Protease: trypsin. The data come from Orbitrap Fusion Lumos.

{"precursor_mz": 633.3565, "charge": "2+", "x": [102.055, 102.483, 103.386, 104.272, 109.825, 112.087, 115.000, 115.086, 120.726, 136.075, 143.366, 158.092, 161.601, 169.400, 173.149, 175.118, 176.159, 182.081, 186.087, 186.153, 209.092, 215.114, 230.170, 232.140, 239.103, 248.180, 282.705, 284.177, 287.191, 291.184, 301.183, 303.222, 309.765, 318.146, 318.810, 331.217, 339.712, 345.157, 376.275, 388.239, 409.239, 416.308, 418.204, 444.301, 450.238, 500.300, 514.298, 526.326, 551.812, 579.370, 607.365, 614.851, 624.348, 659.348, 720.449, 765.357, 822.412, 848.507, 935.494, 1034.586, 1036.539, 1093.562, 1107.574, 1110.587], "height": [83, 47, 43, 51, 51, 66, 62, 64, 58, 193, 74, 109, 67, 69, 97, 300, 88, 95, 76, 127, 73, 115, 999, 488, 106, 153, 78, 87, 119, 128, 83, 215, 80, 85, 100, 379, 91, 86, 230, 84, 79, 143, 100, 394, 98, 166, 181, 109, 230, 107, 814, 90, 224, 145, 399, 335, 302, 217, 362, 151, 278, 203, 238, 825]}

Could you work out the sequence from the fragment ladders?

The precursor at m/z 633.3565, charge 2+, has a neutral mass of 1264.698 Da.

y-ion ladder, read starting at the C-terminus, from H2O plus a proton (19.018):
y1 175.118: +156.100 = R
y2 232.140: +57.022 = G
y 418.204: +186.064 = possibly W, or A + D, or E + G
y 659.348: +241.144 = possibly L/I + Q
y 822.412: +163.064 = Y
y 935.494: +113.082 = L/I
Beyond the last y ion, up to the whole peptide (MH+): 330.21 = T with the terminal +229.16

Start at 1.007 (a proton) and follow the b series from the N-terminus:
b1 331.217: +330.210 = T with the terminal +229.16
b2 444.301: +113.084 = L/I
b3 607.365: +163.064 = Y
b4 720.449: +113.084 = L/I
b5 848.507: +128.058 = Q

These singly charged ions give only part of the sequence: (tmt)-TLYLQ{186.064}GR. Read L as L or I.

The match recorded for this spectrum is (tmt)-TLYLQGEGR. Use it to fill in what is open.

GE accounts for the 186.064 gap (calc. 186.064).
Its calculated mass is 1264.698 Da, and the precursor gives 1264.698.

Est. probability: 0.99
Matched peaks: immonium E = 102.06; immonium R-NH3 = 112.09; immonium Y = 136.08; y1-NH3 = 158.09; y1 = 175.12; internal QG = 186.09; y2-NH3 = 215.11; tag ion = 230.17; y2 = 232.14; a1 = 303.22; b1 = 331.22; a2 = 416.31; y4 = 418.20; b2 = 444.30; a3 = 579.37; b3 = 607.37; parent-H2O++ = 624.35; y6 = 659.35; b4 = 720.45; y7 = 822.41; b5 = 848.51; y8 = 935.49